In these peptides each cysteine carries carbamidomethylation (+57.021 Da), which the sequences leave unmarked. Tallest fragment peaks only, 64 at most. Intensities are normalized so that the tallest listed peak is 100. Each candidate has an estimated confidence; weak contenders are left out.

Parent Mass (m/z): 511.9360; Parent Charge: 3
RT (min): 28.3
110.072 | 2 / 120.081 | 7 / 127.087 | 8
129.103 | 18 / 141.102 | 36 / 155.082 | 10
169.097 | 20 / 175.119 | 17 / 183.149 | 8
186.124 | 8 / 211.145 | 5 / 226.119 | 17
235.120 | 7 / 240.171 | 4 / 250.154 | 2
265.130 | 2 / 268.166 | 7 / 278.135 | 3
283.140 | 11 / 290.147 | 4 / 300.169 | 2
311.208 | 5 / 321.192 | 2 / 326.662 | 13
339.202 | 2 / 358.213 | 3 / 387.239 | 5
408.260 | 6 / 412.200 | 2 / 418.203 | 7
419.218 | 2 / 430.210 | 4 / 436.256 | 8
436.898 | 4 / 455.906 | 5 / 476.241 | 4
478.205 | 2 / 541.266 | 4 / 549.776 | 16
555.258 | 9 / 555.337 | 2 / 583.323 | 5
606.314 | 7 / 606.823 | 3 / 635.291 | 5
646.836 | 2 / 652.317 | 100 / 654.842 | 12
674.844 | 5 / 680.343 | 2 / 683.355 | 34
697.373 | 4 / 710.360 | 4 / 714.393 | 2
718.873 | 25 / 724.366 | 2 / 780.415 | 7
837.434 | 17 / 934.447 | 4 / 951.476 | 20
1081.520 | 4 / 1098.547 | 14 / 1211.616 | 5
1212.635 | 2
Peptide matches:
  PAGPLFNGKPHQDR [near certain, 99%]
Modified residues: none
Mass error: +0.9 ppm
Explained intensity: 89%
Bond coverage: 13 of 13
Species: Homo sapiens
Observed mass: 1532.786 Da
Order not shown by the fragments: none
Assignments:
y_5 652.317
a_2 141.102
y_12++ 683.355
y_13++ 718.873
y_8 951.476
b_2 169.097
y_1 175.119
b_3 226.119
y_7 837.434
y_9++ 549.776
y_9 1098.547
y_5++ 326.662
y_11++ 654.842
int(GP) 155.082
y_4 555.258
int(PL-CO) 183.149
int(GK) 186.124
b_5 436.256
int(GP-CO) 127.087
int(GPL) 268.166
y_3 418.203
int(PH) 235.120
y_6 780.415
F immonium 120.081
y_10++ 606.314
a_5 408.260
y_12-NH3++ 674.844
y_5-NH3 635.291
b_6 583.323
y_10 1211.616
y_12+++ 455.906
int(PL) 211.145
y_11+++ 436.898
y_9-NH3 1081.520
y_8-NH3 934.447
y_13-NH3++ 710.360
y_8++ 476.241
y_2 290.147
b_7 697.373
y_9-NH3++ 541.266
int(PLF) 358.213
y_4++ 278.135
int(AGPL) 339.202
H immonium 110.072
int(NGK) 300.169
b_13++ 680.343
int(PHQD) 478.205
y_7++ 419.218

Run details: The sample under study is from Homo sapiens. Fragmented using HCD.